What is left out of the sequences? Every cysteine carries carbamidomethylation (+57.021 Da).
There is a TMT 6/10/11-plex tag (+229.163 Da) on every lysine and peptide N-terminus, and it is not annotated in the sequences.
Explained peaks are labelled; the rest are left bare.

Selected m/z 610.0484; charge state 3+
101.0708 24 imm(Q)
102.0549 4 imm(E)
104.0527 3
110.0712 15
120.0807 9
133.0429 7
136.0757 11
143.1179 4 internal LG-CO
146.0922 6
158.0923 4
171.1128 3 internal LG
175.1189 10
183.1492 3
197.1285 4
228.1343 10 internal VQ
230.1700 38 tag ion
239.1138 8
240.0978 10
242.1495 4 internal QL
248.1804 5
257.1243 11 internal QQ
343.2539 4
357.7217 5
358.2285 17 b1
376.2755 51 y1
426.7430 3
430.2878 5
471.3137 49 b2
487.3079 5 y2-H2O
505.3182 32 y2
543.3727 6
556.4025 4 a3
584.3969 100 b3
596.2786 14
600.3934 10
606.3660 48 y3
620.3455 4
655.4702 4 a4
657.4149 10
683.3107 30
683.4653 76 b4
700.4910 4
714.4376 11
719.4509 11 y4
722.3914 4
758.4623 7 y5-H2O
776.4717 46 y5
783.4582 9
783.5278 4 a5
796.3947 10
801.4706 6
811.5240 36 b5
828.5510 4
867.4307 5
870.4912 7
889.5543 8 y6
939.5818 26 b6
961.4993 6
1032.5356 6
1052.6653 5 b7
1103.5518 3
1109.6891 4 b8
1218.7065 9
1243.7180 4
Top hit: QLLVQQLGLTEK
Probability correct: 99%
PTMs: only the fixed ones | Calculated mass: 1827.1235 Da | Error: -0.1 ppm | Intensity explained: 70% | Backbone bonds with an ion: 11 of 11 | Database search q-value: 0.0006 | Protein: Rho guanine nucleotide exchange factor 12 (ARHGEF12, Q9NZN5) | Location: 1261-1272 | Species: Homo sapiens | Neutral mass: 1827.123 Da | Order not fixed by the main ion series: none

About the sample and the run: The sample under study is from Homo sapiens. Experimental condition: material: esophageal biopsy; multiplexed: Barrett's esophagus, paired adjacent normal and non-Barrett's control biopsies. Protease used: trypsin. Measured on Q Exactive HF-X. Where isotope peaks gave a fragment's charge, it was converted to its singly charged m/z.